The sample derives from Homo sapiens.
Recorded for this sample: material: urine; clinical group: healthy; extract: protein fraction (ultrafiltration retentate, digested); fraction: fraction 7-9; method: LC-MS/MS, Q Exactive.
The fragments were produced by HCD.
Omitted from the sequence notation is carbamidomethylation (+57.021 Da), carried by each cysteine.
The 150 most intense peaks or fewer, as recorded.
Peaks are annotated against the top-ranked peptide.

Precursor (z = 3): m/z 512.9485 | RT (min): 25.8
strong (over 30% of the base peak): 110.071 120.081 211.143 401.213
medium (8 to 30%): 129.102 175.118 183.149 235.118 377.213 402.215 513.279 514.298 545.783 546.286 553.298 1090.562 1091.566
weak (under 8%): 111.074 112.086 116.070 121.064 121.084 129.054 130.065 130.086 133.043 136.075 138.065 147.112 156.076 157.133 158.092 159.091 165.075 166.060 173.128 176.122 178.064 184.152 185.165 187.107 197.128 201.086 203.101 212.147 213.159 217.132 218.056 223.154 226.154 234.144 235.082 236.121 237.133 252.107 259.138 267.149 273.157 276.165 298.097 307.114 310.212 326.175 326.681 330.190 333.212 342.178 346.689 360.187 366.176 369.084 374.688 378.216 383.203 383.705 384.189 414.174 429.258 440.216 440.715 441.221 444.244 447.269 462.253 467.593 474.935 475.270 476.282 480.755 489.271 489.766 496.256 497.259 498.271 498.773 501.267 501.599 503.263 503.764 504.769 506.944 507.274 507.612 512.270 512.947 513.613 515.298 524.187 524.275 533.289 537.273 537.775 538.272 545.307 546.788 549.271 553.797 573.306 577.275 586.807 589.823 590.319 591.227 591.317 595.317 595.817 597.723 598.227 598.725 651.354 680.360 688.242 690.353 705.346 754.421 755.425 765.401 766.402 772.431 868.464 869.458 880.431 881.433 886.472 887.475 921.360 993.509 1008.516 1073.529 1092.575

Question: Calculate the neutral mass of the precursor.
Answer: Multiplying (m/z − 1.00728) by 3 gives a neutral mass of 1535.824 Da.

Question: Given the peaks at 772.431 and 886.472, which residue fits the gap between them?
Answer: Gap of 114.041 observed, consistent with residue mass 114.043 for asparagine (N).

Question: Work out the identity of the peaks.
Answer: 175.118 (y(1)), 401.213 (y(3)), 651.354 (y(5)), 765.401 (y(6)), 383.203 (y(6)²⁺), 880.431 (y(7)), 440.715 (y(7)²⁺), 993.509 (y(8)), 497.259 (y(8)²⁺), 1090.562 (y(9)), 545.783 (y(9)²⁺), 595.317 (y(10)²⁺), 235.118 (b(2)), 447.269 (b(4)), 772.431 (b(7)), 886.472 (b(8)), 158.092 (y(1)-NH3), 384.189 (y(3)-NH3), 374.688 (y(6)-NH3²⁺), 1073.529 (y(9)-NH3), 537.273 (y(9)-NH3²⁺), 586.807 (y(10)-NH3²⁺), 330.190 (b(3)-H2O), 429.258 (b(4)-H2O), 754.421 (b(7)-H2O), 868.464 (b(8)-H2O), 503.263 (b(9)-H2O²⁺), 506.944 (precursor-H2O³⁺), 507.274 (precursor-NH3³⁺), 512.947 (precursor³⁺), 183.149 (int. PL-CO), 185.165 (int. LV-CO), 197.128 (int. VP), 211.143 (int. PL), 213.159 (int. LV), 252.107 (int. NH), 310.212 (int. PLV), 440.216 (int. PLDN), 577.275 (int. PLDNH), 690.353 (int. PLDNHI), 110.071 (immonium H), 112.086 (immonium R-NH3), 111.074 (immonium H M+1), 176.122 (y(1) M+1), 184.152 (int. PL-CO M+1), 212.147 (int. PL M+1), 236.121 (b(2) M+1), 383.705 (y(6)²⁺ M+1), 402.215 (y(3) M+1), 503.764 (b(9)-H2O²⁺ M+1), 507.612 (precursor-NH3³⁺ M+1), 537.775 (y(9)-NH3²⁺ M+1), 538.272 (y(9)-NH3²⁺ M+2), 546.286 (y(9)²⁺ M+1), 546.788 (y(9)²⁺ M+2), 595.817 (y(10)²⁺ M+1), 755.425 (b(7)-H2O M+1), 766.402 (y(6) M+1), 881.433 (y(7) M+1), 887.475 (b(8) M+1), 1091.566 (y(9) M+1), 1092.575 (y(9) M+2)

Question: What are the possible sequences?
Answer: HPLVPLDNHIPER - firm, 99%

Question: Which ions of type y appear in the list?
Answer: y1, y3, y5, y6, y7, y8, y9 and y10.

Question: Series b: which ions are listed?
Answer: b2, b4, b7 and b8.

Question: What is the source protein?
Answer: Syndecan-4 (SDC4, P31431), residues 80 to 92.